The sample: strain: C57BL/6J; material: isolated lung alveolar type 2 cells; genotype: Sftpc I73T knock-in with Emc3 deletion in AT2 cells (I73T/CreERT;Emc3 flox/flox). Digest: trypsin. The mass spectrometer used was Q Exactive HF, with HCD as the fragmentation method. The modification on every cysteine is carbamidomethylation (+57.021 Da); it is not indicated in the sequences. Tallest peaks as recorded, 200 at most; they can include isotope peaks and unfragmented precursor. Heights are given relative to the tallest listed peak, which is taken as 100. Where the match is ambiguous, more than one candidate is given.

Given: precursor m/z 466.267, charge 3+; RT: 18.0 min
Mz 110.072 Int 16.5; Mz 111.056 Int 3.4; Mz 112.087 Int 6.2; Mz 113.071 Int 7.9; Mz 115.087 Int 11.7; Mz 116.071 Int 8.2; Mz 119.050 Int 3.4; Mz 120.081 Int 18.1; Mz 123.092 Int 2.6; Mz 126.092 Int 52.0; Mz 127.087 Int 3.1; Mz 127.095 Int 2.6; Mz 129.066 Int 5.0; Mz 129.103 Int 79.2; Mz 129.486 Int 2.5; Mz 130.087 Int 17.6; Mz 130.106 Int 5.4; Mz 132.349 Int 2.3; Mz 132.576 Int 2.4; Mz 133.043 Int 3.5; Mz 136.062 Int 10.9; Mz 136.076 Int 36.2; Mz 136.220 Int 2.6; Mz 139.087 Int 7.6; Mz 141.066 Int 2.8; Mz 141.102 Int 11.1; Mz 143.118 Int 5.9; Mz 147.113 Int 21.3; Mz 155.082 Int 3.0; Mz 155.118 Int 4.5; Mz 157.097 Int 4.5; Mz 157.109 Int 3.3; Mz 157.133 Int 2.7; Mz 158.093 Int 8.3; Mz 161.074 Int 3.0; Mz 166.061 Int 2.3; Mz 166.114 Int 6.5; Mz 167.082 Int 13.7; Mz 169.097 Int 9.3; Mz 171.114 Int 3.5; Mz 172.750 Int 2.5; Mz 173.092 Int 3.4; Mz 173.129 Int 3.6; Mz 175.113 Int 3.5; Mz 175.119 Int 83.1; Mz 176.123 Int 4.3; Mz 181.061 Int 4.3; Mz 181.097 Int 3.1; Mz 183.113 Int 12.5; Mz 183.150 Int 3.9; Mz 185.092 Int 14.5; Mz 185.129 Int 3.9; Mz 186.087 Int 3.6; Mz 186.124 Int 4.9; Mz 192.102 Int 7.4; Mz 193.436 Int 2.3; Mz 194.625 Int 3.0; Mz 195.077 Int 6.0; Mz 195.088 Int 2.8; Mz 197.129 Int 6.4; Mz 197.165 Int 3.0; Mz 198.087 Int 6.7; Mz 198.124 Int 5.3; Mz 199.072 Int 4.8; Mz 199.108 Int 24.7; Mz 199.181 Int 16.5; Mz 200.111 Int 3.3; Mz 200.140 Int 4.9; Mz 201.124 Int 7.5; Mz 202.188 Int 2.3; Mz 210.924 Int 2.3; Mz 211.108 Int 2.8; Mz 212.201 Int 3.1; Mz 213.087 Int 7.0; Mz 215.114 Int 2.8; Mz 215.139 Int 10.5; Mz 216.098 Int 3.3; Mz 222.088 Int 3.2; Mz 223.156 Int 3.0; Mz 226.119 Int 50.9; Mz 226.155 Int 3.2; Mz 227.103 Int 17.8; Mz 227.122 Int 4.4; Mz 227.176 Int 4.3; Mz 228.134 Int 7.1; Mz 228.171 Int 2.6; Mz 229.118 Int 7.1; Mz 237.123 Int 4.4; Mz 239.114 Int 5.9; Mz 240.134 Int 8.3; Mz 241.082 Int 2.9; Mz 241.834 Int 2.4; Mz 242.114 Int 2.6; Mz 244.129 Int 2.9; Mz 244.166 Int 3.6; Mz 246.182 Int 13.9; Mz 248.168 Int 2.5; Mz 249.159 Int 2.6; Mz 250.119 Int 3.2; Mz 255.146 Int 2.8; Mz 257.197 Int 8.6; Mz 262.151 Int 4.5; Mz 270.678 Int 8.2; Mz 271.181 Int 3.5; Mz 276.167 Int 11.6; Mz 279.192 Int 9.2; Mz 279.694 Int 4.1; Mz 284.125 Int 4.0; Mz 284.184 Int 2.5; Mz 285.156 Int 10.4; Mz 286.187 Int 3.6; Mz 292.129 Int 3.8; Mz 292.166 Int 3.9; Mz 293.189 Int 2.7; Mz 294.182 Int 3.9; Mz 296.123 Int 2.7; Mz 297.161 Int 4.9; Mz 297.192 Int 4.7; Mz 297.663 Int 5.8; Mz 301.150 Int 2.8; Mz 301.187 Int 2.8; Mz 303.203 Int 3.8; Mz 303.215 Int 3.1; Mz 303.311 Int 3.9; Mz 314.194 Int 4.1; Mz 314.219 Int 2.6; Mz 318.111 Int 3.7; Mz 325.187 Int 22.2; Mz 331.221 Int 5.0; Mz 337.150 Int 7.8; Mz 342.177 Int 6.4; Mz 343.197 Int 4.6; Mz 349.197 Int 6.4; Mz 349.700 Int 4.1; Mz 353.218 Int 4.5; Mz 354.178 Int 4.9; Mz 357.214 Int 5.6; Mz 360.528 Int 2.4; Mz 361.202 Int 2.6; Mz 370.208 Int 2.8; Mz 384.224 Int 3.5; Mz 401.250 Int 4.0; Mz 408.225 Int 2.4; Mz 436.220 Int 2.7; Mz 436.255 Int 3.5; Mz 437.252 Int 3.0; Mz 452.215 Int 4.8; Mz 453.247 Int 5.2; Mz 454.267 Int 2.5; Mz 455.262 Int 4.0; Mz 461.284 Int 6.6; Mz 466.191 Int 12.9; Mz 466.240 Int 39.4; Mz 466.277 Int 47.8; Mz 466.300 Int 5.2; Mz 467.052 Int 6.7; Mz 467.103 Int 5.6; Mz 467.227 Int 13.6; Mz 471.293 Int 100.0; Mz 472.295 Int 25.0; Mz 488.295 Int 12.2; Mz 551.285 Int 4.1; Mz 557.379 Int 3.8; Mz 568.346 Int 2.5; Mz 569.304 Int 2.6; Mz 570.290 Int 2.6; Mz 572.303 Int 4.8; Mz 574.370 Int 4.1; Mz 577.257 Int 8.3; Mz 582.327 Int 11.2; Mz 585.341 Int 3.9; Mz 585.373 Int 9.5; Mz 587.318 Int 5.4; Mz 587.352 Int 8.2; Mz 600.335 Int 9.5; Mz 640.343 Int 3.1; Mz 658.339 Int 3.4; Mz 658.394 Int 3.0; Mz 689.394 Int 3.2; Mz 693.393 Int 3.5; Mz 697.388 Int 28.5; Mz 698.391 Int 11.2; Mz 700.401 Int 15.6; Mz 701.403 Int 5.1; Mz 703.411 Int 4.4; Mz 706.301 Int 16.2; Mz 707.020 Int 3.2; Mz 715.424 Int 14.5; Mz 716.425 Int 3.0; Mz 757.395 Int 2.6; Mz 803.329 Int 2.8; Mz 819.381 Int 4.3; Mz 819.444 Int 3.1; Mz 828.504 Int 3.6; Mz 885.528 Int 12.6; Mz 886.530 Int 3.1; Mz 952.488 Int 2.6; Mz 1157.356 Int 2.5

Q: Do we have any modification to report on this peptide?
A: No modification to report.

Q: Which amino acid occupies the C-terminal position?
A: The residue is lysine (K).

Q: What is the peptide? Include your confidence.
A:
1) KKGSALDPEPQVK - 0.99

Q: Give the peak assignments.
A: b2^2 = 129.103 | y1-NH3 = 130.087 | y1 = 147.113 | int(GSA-H2O) = 198.087 | int(GSA) = 216.098 | b5-NH3^2 = 228.134 | y2-H2O = 228.171 | y2 = 246.182 | b2 = 257.197 | b6-H2O^2 = 284.184 | b6^2 = 293.189 | b3-NH3 = 297.192 | b3 = 314.219 | int(PQV) = 325.187 | y6^2 = 349.197 | y6^2+i = 349.700 | y3-NH3 = 357.214 | b4-NH3 = 384.224 | b4 = 401.250 | int(PEPQ) = 452.215 | y4-NH3 = 454.267 | b5-NH3 = 455.262 | y4 = 471.293 | y4+i = 472.295 | int(PEPQV) = 551.285 | a6 = 557.379 | b6-NH3 = 568.346 | y5-H2O = 582.327 | b6 = 585.373 | y5 = 600.335 | y6 = 697.388 | y6+i = 698.391 | b7 = 700.401 | b7+i = 701.403

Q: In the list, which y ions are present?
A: y1, y2, y4, y5 and y6.